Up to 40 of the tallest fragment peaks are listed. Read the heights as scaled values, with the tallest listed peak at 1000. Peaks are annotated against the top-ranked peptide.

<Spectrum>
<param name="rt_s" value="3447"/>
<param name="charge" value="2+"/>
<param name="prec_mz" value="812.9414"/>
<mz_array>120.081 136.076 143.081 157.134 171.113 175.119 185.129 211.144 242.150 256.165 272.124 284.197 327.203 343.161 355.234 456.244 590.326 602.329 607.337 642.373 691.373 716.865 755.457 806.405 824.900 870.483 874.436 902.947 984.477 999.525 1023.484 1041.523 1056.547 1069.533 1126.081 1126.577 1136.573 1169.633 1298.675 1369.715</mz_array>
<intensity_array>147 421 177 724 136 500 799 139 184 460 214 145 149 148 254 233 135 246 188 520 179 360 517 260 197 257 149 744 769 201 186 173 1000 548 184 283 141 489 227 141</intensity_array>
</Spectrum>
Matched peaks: y1 at 175.119 | y5 at 642.373 | y6 at 755.457 | y7 at 870.483 | y8 at 999.525 | y9 at 1056.547 | y10 at 1169.633 | y11 at 1298.675 | y12 at 1369.715 | b2 at 185.129 | b3 at 256.165 | b4 at 327.203 | b5 at 456.244 | a2 at 157.134 | internal-AA at 143.081 | internal-LG at 171.113 | internal-LP at 211.144 | internal-AAE at 272.124
Plausible peptides:
- ALAAELGEDLPIAWR | almost certain, 99%
Chemical formula: C74H117N19O22
Precursor error: +3.8 ppm
Matched intensity: 53%
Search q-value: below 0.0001
Stretches of unproven order: A1-L2, P11-W14

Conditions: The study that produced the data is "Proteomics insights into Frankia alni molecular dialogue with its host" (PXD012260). Sampled organism(s): Frankia alni ACN14a. The digesting enzyme was trypsin. The peptides were measured on Q Exactive.